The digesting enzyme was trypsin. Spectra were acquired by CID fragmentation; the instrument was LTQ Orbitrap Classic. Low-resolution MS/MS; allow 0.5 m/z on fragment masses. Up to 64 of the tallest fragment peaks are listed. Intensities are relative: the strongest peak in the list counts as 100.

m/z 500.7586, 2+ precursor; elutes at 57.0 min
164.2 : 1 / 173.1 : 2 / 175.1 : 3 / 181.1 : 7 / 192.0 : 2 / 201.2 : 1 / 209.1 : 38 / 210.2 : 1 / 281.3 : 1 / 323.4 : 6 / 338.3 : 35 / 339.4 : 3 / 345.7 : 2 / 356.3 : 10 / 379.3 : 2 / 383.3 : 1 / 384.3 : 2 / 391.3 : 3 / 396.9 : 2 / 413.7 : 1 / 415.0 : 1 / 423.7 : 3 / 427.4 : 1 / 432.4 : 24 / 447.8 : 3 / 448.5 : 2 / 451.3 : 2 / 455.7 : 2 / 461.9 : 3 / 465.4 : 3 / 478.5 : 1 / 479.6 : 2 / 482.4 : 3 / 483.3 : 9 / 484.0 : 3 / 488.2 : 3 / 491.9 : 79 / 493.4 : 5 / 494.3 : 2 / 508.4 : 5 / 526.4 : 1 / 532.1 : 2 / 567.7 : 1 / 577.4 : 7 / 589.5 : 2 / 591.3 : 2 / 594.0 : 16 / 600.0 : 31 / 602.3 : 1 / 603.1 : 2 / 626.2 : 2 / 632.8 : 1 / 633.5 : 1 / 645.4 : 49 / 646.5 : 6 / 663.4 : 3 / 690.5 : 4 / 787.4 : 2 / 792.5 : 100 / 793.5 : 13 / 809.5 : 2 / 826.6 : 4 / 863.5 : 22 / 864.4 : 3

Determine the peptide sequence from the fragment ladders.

The 2+ precursor ion, m/z 500.7586, has neutral mass 999.503 Da.

Reading from the C-terminal end, the y series starts at water plus a proton (19.018):
y1 175.1: +156.1 = R
y2 338.3: +163.2 = Y
y4 508.4: +170.1 = perhaps A + V, or G + L/I (order unknown)
y5 645.4: +137.0 = H
y6 792.5: +147.1 = F
y7 863.5: +71.0 = A
Delta (MH+ - last y): 137.0 = H

b ladder (N-terminus first), start = proton (1.007):
b2 209.1: +208.1 = perhaps A + H (order unknown)
b3 356.3: +147.2 = F
b4 493.4: +137.1 = H
b6 663.4: +170.0 = perhaps A + V, or G + L/I (order unknown)
b7 826.6: +163.2 = Y
Step from the last b ion to MH+ less water: 155.9 = R

What the steps support is HAFH(170.0 Da)YR; they leave the rest open.

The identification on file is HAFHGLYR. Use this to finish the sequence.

170.0: GL, 170.106 by calculation
Its calculated mass is 999.504 Da, and the precursor gives 999.503.

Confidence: almost certain, 99%
Fragment assignments: 175.1 = y1+, 209.1 = b2+, 338.3 = y2+, 356.3 = b3+, 432.4 = y7++, 491.9 = parent-H2O++, 493.4 = b4+, 494.3 = b4+ isotope, 508.4 = y4+, 645.4 = y5+, 646.5 = y5+ isotope, 663.4 = b6+, 792.5 = y6+, 793.5 = y6+ isotope, 826.6 = b7+, 863.5 = y7+, 864.4 = y7+ isotope